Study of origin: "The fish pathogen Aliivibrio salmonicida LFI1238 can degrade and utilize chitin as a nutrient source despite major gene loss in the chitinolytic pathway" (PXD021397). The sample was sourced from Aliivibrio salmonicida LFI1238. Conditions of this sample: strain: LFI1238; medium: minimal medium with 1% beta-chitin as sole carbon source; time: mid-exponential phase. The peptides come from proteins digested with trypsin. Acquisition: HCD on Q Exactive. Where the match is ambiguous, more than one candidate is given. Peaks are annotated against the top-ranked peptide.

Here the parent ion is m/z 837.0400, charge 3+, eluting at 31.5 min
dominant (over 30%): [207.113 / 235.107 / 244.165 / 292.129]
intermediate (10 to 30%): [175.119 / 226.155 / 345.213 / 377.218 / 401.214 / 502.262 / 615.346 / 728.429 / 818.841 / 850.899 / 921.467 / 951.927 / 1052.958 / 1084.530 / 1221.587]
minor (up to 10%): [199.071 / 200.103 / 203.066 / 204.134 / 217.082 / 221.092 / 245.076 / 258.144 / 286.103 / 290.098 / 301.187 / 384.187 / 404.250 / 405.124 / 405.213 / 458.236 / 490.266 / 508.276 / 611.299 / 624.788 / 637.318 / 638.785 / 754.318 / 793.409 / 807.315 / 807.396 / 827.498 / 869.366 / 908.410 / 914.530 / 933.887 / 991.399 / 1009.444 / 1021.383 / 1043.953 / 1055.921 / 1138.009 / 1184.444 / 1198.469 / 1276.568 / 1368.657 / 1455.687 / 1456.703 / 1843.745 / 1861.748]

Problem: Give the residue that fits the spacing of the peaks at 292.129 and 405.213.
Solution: Difference 113.084, in line with leucine or isoleucine (L/I) (residue mass 113.084).

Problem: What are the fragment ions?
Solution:
y2 +PK 244.165
y3 +T 345.213
y4 +Y 508.276
y5 +E 637.318
y7 +GV 793.409
y9 +GA 921.467
y10 +Y 1084.530
y11 +H 1221.587
y11++ 611.299
y12 +F 1368.657
y13 +S 1455.687
y16++ +SGT 850.899
y17++ +D 908.410
y18++ +S 951.927
y19++ +D 1009.444
y20++ +S 1052.958
y22++ +GL 1138.009
b2 +AY 235.107
b3 +G 292.129
b4 +L 405.213
y2-H2O 226.155
y4-H2O 490.266
y20-H2O++ 1043.953
a2 207.113
a4 377.218
int. SD 203.066
int. YG 221.092
int. GLS 258.144
int. SDS 290.098
int. SDSD 405.124
y13 iso1 1456.703

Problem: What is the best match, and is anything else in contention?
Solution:
- AYGLSDSDSGTSFHYGAGVEYTPK - 99%